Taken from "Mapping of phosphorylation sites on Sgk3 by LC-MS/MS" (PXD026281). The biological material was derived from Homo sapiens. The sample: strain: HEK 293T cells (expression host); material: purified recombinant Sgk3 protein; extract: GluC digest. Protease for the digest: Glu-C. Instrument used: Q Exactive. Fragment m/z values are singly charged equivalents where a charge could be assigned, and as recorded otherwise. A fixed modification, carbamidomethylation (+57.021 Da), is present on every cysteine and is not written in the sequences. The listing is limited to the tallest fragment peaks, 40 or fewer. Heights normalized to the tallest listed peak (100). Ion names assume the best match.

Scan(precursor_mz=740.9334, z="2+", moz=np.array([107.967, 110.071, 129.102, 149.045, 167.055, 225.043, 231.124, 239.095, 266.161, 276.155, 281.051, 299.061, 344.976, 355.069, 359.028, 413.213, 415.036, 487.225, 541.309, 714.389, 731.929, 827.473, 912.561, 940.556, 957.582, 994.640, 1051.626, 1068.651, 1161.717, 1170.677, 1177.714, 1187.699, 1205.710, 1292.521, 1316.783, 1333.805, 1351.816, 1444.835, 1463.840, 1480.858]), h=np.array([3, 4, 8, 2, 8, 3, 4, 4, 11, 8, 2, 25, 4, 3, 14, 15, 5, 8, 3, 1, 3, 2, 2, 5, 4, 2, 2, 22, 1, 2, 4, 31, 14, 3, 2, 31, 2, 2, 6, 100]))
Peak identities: y2 = 276.155, y3 = 413.213, y4 = 541.309, y8 = 994.640, b5 = 487.225, b7 = 714.389, b8 = 827.473, b9 = 940.556, b10 = 1068.651, b11 = 1205.710, b12 = 1333.805, b10-17 = 1051.626, b11-18 = 1187.699, b12-17 = 1316.783, a9 = 912.561, a11 = 1177.714, parent-18^2 = 731.929, parent = 1480.858, internal KH = 266.161, H immonium = 110.071
Assignment: RGTGDVKLLKHKE, very strong
Chemical formula: C64H113N21O19
Precursor error: +0.1 ppm
Share of listed intensity explained: 72%
Backbone bonds with an ion: 7 of 12
Source protein: Ran-specific GTPase-activating protein (RANBP1, P43487)
Organism: Homo sapiens
Precursor neutral mass: 1479.852 Da